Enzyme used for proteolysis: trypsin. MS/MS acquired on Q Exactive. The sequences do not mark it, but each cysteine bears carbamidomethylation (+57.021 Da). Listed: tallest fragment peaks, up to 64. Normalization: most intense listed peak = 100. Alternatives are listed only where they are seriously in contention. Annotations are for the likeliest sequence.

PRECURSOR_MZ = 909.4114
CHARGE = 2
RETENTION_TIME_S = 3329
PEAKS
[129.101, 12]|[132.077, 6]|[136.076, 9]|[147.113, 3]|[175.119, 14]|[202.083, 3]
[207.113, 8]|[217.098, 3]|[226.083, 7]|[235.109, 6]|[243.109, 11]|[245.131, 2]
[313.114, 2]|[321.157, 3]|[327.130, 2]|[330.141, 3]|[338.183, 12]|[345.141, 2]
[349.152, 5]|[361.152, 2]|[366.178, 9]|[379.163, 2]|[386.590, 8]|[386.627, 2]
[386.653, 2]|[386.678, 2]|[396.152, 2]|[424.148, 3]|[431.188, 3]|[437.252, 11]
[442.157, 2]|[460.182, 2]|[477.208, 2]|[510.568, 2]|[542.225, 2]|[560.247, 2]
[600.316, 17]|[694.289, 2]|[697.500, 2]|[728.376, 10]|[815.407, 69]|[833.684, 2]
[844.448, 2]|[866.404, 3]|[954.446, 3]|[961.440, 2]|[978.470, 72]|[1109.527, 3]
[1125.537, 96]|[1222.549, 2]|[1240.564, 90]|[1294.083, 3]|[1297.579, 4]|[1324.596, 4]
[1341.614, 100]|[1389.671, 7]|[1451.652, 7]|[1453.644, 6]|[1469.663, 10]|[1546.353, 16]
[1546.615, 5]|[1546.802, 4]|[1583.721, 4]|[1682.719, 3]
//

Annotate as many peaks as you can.
175.119: y1 +R | 338.183: y2 +Y | 437.252: y3 +V | 600.316: y4 +Y | 728.376: y5 +Q | 815.407: y6 +S | 978.470: y7 +Y | 1125.537: y8 +F | 1240.564: y9 +D | 1341.614: y10 +T | 1469.663: y11 +Q | 1583.721: y12 +N | 235.109: b2 +FS | 349.152: b3 +N | 477.208: b4 +Q | 961.440: y7-NH3 | 1222.549: y9-H2O | 1324.596: y10-NH3 | 1451.652: y11-H2O | 217.098: b2-H2O | 460.182: b4-NH3 | 560.247: b5-H2O | 207.113: a2 | 321.157: a3 | 202.083: internal SN | 243.109: internal NQ | 327.130: internal QTD-H2O | 330.141: internal SNQ | 345.141: internal QTD | 361.152: internal YSQ-H2O | 379.163: internal YSQ | 431.188: internal SNQT | 542.225: internal YSQY | 136.076: imm. Y

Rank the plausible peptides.
FSNQTDFYSQYVYR
Match probability: 99%

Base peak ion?
Ion: y10. m/z: 1341.614. Corresponds to the last 10 residues (TDFYSQYVYR), charge 1+.

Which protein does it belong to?
Dephospho-CoA kinase (coaE, A0A0B7GXA3, Treponema phagedenis), residues 168 to 181.

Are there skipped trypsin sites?
There are none.